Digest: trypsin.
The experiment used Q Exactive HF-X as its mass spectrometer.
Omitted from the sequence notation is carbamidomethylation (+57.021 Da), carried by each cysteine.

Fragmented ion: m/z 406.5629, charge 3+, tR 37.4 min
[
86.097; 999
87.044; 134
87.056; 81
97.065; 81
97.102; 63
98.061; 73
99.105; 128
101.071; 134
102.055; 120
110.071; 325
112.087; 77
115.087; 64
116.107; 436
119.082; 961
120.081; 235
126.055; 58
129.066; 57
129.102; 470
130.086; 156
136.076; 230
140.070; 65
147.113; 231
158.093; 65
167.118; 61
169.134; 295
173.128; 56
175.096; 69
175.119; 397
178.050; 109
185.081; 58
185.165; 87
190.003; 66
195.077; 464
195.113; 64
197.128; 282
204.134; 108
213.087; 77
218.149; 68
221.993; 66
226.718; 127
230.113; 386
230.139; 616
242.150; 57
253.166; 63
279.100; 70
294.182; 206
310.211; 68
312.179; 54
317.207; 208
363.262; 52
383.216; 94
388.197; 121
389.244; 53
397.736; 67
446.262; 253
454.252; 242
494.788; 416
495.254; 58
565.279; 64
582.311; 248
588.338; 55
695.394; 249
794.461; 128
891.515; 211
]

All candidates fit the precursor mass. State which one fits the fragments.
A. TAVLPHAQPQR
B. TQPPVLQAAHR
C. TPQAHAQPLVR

B, TQPPVLQAAHR.

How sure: near certain, 99%
Peak labels: 86.097 (Imm-L/I), 494.788 (y9 2+), 175.119 (y1), 230.113 (b2), 110.071 (Imm-H), 446.262 (y8 2+), 695.394 (y6), 582.311 (y5), 454.252 (y4), 891.515 (y8), 294.182 (internal PPV), 101.071 (Imm-Q), 794.461 (y7), 383.216 (y3), 112.087 (Imm-R-NH3), 213.087 (b2-NH3), 310.211 (internal PVL), 397.736 (y7 2+), 158.093 (y1-NH3), 565.279 (y5-NH3), 312.179 (y2)